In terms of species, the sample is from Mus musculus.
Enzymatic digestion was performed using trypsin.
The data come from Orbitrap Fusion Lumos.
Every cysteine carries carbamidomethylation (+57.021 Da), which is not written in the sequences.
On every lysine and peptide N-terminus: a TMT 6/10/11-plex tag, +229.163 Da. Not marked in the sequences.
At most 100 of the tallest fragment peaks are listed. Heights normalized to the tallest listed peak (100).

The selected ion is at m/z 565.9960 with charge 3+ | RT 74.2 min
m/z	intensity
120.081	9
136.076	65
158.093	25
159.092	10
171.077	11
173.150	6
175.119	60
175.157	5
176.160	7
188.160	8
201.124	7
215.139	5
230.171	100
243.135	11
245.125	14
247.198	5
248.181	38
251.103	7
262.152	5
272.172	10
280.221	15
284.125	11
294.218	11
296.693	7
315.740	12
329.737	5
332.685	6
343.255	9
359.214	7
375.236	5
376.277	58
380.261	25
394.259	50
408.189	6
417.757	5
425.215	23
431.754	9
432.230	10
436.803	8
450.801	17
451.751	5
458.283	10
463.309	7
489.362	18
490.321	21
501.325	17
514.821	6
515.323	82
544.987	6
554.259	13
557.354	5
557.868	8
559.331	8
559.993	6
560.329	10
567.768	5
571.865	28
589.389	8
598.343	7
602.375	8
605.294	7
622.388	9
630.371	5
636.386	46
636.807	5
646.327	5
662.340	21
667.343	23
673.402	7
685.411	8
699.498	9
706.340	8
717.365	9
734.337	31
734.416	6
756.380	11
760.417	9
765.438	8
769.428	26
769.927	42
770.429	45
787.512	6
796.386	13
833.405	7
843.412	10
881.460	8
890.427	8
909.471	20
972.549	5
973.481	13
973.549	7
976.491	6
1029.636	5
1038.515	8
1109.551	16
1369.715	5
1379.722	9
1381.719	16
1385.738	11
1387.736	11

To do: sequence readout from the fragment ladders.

The precursor's neutral mass is 1694.966 Da, given m/z 565.9960 and charge 3+.

Series: y; read from: C-terminus; start: water plus a proton (19.018):
y1 175.119: +156.101 = R
y2 262.152: +87.033 = S
y3 425.215: +163.063 = Y
y4 554.259: +129.044 = E
y5 667.343: +113.084 = L/I
y6 796.386: +129.043 = E
y7 909.471: +113.085 = L/I
y8 1038.515: +129.044 = E
y9 1109.551: +71.036 = A
From the final y ion to the whole peptide (MH+): 586.42 = K(+229.16) with the terminal +229.16

With a proton (1.007) as the starting point, the b ladder from the N-terminus reads:
b(n) 787.512: +786.505 = a stretch of undetermined residues
b(n) 1029.636: +242.124 = possibly E + L/I

The matched peptide reads KAEIELEYSR and has a calculated mass of 1694.961 Da. The ladders do not distinguish L from I.

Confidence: 99%
What each peak is:
230.171: tag ion
515.323: b5++
136.076: immonium Y
175.119: y1
394.259: b3++
636.386: b7++
571.865: b6++
158.093: y1-NH3
667.343: y5
425.215: y3
909.471: y7
450.801: b4++
1109.551: y9
245.125: y2-NH3
796.386: y6
554.259: y4
294.218: b1++
560.329: prec-H2O+++ isotope
1038.515: y8
787.512: b3
559.993: prec-H2O+++
408.189: y3-NH3
1029.636: b5
329.737: b2++
262.152: y2